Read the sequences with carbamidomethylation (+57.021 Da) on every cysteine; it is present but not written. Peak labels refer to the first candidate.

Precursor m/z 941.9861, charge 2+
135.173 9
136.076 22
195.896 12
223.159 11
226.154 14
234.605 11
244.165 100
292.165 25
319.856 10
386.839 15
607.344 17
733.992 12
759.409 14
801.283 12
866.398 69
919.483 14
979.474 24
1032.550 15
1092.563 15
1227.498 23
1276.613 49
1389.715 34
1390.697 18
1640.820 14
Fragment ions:
y2 244.165
y9 919.483
y10 1032.550
y12 1276.613
y13 1389.715
y14^2 759.409
b5 607.344
y2-H2O 226.154
internal YK 292.165
Y immonium 136.076
First choice: TTYKLEDLSTITSADPK (confidence 0.90)
Modified residues: none | Chemical formula: C82H135N19O31 | Error: +0.3 ppm | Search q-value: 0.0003 | Source protein: Subtilase family protein (SAMN05444388_101751, A0A1M5H8U8) | Measured neutral mass: 1881.958 Da | Residues the ladder does not order: T1-Y3, E6-D7, S9-D15, P16-K17

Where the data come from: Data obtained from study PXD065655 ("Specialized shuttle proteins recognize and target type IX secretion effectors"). In terms of species, the sample is from Flavobacterium johnsoniae. Sample details: strain: CJ1827 (streptomycin-resistant derivative of ATCC 17061); material: cell lysate; medium: Casitone Yeast Extract (CYE); extract: anti-GFP co-immunoprecipitation after DSSO cross-linking. Digestion was done with trypsin. The instrument in this experiment was Q Exactive Plus. Fragment peaks have been charge-reduced to 1+ wherever their charge could be determined.